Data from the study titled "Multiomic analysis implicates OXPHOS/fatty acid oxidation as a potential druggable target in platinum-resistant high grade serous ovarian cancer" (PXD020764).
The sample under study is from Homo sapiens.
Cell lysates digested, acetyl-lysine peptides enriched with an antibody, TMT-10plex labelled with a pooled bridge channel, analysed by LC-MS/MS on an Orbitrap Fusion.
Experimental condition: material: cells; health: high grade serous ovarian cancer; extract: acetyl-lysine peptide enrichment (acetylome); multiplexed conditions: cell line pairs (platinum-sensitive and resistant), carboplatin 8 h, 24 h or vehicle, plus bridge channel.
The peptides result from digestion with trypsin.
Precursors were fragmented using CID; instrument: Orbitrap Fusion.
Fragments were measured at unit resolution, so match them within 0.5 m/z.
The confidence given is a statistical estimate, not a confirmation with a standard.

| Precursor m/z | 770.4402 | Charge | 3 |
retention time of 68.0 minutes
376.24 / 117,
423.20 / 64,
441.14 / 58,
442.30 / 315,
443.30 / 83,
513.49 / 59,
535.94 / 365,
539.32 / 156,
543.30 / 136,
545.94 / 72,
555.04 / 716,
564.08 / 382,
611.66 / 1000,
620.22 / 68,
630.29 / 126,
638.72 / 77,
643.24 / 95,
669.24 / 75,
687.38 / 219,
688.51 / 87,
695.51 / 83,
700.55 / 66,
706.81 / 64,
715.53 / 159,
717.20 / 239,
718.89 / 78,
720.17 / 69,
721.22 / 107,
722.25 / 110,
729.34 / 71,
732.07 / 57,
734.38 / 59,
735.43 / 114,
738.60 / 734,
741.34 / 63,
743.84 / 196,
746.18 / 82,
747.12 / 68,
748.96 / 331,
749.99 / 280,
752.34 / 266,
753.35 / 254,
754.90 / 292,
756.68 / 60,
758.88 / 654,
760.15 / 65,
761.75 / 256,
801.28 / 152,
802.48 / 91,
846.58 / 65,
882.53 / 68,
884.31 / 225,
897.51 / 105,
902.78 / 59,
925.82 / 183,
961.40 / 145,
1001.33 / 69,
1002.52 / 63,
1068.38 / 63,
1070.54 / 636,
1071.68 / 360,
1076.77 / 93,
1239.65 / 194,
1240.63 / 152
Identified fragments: 442.30 [y(3) +PK[Acetyl]R]; 543.30 [y(4) +T]; 630.29 [y(5) +S]; 1070.54 [y(9)]; 535.94 [y(9)++]; 643.24 [y(11)++ +TL]; 706.81 [y(12)++ +Q]; 687.38 [b(5)]; 897.51 [b(7) +PI]; 564.08 [b(9)++ +QT]; 1239.65 [b(10) +L]; 884.31 [b(15)++]; 1068.38 [b(18)++ +TPK[Acetyl]]; 741.34 [y(6)-NH3]; 555.04 [b(9)-H2O++]; 611.66 [b(10)-H2O++]; 443.30 [y(3) isotope]; 688.51 [b(5) isotope]; 1071.68 [y(9) isotope]; 1240.63 [b(10) isotope]
Best hit: [TMT6plex]-TIAATPIQTLPQSQSTPK[Acetyl]R (99%)
Modifications: a TMT 6/10/11-plex tag on the N-terminus and acetylation on K18
Elemental formula: C98[13C]4H174N27[15N]O32
Precursor error: +1.5 ppm
Share of listed intensity explained: 45%
Backbone bonds with an ion: 9 of 18
From protein: POU domain, class 2, transcription factor 1 (POU2F1, P14859)
Residues the ladder does not order: T1-T5, P6-I7, P11-Q14, P17-K18